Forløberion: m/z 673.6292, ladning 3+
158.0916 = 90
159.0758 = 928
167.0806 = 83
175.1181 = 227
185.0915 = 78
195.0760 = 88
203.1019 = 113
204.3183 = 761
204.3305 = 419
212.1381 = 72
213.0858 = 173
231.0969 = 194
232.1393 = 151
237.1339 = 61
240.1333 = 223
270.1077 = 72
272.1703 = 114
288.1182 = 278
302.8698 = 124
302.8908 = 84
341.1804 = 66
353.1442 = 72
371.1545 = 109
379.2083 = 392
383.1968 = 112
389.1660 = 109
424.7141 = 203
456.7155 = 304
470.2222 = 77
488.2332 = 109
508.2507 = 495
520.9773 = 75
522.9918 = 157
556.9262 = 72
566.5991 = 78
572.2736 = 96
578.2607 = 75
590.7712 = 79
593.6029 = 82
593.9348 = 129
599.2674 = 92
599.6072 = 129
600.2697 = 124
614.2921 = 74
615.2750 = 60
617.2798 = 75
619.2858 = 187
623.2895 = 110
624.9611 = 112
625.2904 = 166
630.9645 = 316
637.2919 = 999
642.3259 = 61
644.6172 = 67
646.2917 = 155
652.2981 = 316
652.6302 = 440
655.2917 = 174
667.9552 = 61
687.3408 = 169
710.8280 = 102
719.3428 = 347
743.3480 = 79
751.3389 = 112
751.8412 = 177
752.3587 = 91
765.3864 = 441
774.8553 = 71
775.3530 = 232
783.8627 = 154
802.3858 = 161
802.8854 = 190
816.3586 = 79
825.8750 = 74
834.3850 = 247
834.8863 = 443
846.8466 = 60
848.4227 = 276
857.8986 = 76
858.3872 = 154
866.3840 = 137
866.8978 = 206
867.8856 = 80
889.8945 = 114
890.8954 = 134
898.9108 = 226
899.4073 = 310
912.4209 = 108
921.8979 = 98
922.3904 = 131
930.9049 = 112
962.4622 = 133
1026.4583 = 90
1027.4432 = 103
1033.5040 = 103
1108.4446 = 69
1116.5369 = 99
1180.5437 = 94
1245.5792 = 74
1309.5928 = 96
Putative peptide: SAETEKEM[+15.9949]ANM[+15.9949]KEEFGR (99%)
Mods: oxidation on M8 and oxidation on M11; Chemical formula: C81H131N23O33S2; Intensity explained: 53%; Bonds covered: 13 of 16; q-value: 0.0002; Protein's organism: Mus musculus
Ion assignments: 175.1181 = y1, 232.1393 = y2, 379.2083 = y3, 508.2507 = y4, 637.2919 = y5, 765.3864 = y6, 383.1968 = y6++, 912.4209 = y7, 456.7155 = y7++, 1026.4583 = y8, 751.3389 = y12++, 866.3840 = y14++, 930.9049 = y15++, 644.6172 = y16+++, 159.0758 = b2, 288.1182 = b3, 389.1660 = b4, 158.0916 = y1-NH3, 619.2858 = y5-H2O, 848.4227 = y7-CH4SO, 424.7141 = y7-CH4SO++, 962.4622 = y8-CH4SO, 1033.5040 = y9-CH4SO, 1180.5437 = y10-CH4SO, 719.3428 = y12-CH4SO++, 834.3850 = y14-CH4SO++, 898.9108 = y15-CH4SO++, 921.8979 = y15-H2O++, 270.1077 = b3-H2O, 371.1545 = b4-H2O, 652.2981 = p-CH4SO+++, 667.9552 = p-NH3+++, 488.2332 = int. ETEK, 652.6302 = p-CH4SO+++ isotope, 751.8412 = y12++ isotope, 834.8863 = y14-CH4SO++ isotope, 899.4073 = y15-CH4SO++ isotope

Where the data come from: The sample material stems from Mus musculus. The sample: genotype: wild type; treatment: anti-MCCA antibody pull-down. Cleaved with trypsin. Instrument = Q Exactive; fragmentation = HCD.